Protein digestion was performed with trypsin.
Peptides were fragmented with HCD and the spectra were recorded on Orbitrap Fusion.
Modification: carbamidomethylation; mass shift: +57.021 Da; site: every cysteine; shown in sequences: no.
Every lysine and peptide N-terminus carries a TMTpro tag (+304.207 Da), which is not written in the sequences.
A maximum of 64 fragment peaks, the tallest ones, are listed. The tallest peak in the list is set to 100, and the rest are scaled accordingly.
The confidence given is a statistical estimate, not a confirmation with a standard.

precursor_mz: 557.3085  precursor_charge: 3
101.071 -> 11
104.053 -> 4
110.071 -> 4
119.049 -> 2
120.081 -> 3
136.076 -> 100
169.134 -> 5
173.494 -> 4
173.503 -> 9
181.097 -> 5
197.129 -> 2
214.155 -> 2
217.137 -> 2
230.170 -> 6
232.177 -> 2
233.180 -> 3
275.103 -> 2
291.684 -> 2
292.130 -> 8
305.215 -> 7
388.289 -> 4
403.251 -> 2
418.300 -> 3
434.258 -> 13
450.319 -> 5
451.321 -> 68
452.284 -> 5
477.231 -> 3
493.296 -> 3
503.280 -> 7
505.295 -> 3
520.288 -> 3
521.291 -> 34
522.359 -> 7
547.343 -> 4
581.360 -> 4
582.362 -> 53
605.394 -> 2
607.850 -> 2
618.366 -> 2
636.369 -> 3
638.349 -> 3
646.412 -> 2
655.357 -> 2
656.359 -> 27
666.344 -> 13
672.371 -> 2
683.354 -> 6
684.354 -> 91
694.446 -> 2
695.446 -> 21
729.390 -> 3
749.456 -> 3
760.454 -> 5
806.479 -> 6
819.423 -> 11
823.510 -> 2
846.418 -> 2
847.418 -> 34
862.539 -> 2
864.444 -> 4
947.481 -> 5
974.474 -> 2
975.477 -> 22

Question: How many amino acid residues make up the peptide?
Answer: Its length is 8 residues.

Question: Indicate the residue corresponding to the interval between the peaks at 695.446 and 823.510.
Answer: A gap of 128.064 fits glutamine (Q), residue mass 128.059.

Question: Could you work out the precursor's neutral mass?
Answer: The m/z less the proton mass (1.00728), all multiplied by 3, is 1668.904 Da.

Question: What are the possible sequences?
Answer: ESYYQLMK - 0.99

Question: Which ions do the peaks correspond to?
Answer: 101.071 immonium Q; 104.053 immonium M; 136.076 immonium Y; 291.684 y2²⁺; 292.130 internal YQ; 305.215 cleaved tag; 434.258 b1; 451.321 y1; 493.296 a2; 503.280 b2-H2O; 521.291 b2; 582.362 y2; 656.359 a3; 666.344 b3-H2O; 684.354 b3; 695.446 y3; 806.479 y4-NH3; 819.423 a4; 823.510 y4; 847.418 b4; 947.481 a5; 975.477 b5

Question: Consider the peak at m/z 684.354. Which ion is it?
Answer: The peak at m/z 684.354 belongs to b3, i.e. the first 3 residues (ESY), charge 1+.

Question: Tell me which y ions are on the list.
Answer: y1, y2, y3 and y4.

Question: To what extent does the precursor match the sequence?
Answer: The m/z calculates to 557.3087, so the error is -0.3 ppm.